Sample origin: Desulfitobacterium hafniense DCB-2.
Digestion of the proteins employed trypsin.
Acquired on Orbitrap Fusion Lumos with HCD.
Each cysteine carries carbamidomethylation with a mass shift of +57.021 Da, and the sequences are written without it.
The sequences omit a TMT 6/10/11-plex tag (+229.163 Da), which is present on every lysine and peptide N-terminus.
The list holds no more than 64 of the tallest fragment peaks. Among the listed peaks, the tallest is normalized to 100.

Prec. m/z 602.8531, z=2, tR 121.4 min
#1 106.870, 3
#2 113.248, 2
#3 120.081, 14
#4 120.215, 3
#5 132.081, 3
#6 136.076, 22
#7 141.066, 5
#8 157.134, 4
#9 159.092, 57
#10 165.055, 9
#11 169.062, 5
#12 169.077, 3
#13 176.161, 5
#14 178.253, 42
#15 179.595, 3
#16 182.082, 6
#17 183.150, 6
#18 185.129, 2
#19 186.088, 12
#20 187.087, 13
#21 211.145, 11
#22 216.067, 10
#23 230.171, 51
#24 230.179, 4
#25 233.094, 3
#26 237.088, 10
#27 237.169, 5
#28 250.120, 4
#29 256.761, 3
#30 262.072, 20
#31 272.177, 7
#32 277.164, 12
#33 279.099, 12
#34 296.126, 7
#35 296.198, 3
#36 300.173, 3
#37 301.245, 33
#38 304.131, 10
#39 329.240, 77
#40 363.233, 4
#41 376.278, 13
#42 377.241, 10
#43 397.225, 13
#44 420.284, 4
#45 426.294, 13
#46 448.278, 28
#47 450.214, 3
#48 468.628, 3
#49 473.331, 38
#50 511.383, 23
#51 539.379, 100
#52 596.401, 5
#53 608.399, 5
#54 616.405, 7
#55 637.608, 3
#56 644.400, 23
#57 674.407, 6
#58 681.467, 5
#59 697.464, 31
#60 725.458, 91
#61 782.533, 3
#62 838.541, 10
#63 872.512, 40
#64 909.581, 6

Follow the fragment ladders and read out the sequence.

Taking the precursor at m/z 602.8531 with its charge of 2+, we get a neutral mass of 1203.692 Da.

Starting from a proton (1.007), the b series reads from the N-terminus:
b1 329.240: +328.233 = V with the terminal +229.16
b2 426.294: +97.054 = P
b3 539.379: +113.085 = L/I
b4 725.458: +186.079 = W
b5 838.541: +113.083 = L/I
b6 909.581: +71.040 = A
Gap between the last b ion and the whole peptide (MH+, less water): 277.11 = tentatively N + Y, order unknown

Result: VPLWLA[277.11], incomplete where a mass is shown. Any L could be I.

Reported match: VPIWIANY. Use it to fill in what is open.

NY weighs 277.106, for the gap of 277.11.
Peptide mass: 1203.685 Da (calculated).

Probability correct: 99%
Labelled peaks: 136.076 -> imm. Y, 157.134 -> int. IA-28, 159.092 -> imm. W, 182.082 -> y1, 183.150 -> int. PI-28, 185.129 -> int. IA, 186.088 -> int. AN, 211.145 -> int. PI, 230.171 -> whole tag, 272.177 -> int. IW-28, 279.099 -> y2-17, 296.126 -> y2, 300.173 -> int. IW, 301.245 -> a1, 329.240 -> b1, 397.225 -> int. PIW, 426.294 -> b2, 511.383 -> a3, 539.379 -> b3, 697.464 -> a4, 725.458 -> b4, 838.541 -> b5, 909.581 -> b6